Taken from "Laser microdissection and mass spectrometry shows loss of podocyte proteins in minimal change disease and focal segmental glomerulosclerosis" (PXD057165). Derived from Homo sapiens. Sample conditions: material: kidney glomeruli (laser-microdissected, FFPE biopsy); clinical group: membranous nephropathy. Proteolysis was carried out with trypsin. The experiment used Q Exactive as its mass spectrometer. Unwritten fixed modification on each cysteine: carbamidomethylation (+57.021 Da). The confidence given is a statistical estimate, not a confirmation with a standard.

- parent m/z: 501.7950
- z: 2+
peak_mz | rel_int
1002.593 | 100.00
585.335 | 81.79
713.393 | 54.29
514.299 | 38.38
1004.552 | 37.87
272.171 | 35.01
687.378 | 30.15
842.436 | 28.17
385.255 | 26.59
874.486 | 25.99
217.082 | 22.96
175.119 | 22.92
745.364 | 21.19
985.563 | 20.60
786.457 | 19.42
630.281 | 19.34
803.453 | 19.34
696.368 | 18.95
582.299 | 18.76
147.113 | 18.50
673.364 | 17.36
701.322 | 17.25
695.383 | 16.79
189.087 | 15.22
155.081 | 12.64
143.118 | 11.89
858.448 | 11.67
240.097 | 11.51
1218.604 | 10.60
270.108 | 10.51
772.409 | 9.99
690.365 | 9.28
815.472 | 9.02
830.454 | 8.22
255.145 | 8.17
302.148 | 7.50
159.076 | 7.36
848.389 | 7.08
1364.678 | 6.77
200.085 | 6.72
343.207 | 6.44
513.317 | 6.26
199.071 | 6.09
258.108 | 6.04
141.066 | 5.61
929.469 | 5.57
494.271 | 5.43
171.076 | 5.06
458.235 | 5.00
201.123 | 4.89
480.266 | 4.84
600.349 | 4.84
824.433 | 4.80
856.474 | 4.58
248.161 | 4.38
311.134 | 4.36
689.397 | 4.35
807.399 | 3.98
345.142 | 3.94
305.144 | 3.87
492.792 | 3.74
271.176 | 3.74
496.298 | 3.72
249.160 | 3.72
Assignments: 147.113 y1; 248.161 y2; 690.365 y6; 803.453 y7; 874.486 y8; 856.474 b8; 492.792 precursor-H2O^2
Interpretation: KALEELATK - 0.90
Modifications: none | Chemical formula: C44H79N11O15 | Backbone bonds with an ion: 5 of 8 | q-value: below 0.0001 | Protein's organism: Homo sapiens | Measured neutral mass: 1001.575 Da